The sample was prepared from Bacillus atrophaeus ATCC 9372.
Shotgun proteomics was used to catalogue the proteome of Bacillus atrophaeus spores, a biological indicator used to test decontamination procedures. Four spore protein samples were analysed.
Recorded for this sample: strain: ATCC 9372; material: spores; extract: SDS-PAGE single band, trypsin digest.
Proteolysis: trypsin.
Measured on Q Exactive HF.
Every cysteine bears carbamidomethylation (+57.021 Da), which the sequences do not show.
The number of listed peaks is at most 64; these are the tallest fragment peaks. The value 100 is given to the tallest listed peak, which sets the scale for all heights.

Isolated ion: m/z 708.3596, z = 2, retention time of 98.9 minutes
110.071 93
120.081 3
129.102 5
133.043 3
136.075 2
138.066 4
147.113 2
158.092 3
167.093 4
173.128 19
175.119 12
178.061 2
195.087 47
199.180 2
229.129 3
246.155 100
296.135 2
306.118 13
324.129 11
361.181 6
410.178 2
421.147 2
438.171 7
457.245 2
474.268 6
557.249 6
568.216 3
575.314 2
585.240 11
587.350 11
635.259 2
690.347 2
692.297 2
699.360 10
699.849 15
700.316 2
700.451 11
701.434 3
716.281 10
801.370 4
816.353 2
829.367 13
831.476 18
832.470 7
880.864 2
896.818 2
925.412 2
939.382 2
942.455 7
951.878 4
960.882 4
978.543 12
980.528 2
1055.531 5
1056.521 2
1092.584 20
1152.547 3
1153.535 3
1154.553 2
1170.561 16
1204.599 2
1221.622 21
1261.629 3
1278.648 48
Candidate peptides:
1. HGENFMILLDAR, 0.99
Modifications: none
Matched intensity: 84%
Species: Bacillus atrophaeus
Measured neutral mass: 1414.705 Da
Order not shown by the fragments: none
Ions assigned: 110.071 (Imm-H), 120.081 (Imm-F), 158.092 (y(1)-NH3), 167.093 (a(2)), 175.119 (y(1)), 195.087 (b(2)), 229.129 (y(2)-NH3), 246.155 (y(2)), 296.135 (a(3)), 306.118 (b(3)-H2O), 324.129 (b(3)), 361.181 (y(3)), 410.178 (a(4)), 421.147 (b(4)-NH3), 438.171 (b(4)), 474.268 (y(4)), 557.249 (a(5)), 568.216 (b(5)-NH3), 585.240 (b(5)), 587.350 (y(5)), 699.849 (precursor-NH3(2+)), 716.281 (b(6)), 801.370 (a(7)), 829.367 (b(7)), 831.476 (y(7)), 942.455 (b(8)), 978.543 (y(8)), 1055.531 (b(9)), 1092.584 (y(9)), 1152.547 (b(10)-H2O), 1153.535 (b(10)-NH3), 1170.561 (b(10)), 1204.599 (y(10)-NH3), 1221.622 (y(10)), 1261.629 (y(11)-NH3), 1278.648 (y(11))